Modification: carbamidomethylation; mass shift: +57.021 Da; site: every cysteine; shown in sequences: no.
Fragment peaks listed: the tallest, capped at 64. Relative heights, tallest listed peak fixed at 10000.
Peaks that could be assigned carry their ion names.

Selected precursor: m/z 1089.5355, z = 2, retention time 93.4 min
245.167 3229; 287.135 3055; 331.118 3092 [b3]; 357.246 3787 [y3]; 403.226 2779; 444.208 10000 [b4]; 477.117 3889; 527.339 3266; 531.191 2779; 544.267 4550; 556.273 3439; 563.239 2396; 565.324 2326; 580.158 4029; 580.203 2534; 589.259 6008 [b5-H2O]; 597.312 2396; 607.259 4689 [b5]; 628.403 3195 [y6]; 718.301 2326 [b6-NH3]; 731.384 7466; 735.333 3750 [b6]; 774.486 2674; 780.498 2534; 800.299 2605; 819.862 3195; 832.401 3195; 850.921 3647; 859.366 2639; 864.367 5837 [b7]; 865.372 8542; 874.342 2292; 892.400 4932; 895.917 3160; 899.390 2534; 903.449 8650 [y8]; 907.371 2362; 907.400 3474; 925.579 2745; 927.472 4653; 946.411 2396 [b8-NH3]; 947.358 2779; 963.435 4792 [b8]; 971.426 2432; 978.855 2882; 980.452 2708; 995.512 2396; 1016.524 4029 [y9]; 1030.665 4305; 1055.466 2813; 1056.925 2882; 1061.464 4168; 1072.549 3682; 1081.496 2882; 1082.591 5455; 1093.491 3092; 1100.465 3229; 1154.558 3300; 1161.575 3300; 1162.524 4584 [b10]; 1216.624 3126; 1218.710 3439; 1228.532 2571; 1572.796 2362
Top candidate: NSEIYQEVQAICDTLGIPK
Estimated confidence: very likely
Modified residues: only the fixed ones | Monoisotopic mass: 2177.0674 Da | Precursor mass error: -5.0 ppm | Bonds covered: 10 of 18 | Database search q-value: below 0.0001 | Organism: Bos taurus | Observed mass: 2177.056 Da | Order taken from the database: N1-E3, Q9-A10, C12-D13, T14-G16, I17-K19

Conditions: The biological material was derived from Bos taurus. Protein digestion was performed with trypsin. The spectra were recorded on timsTOF Pro.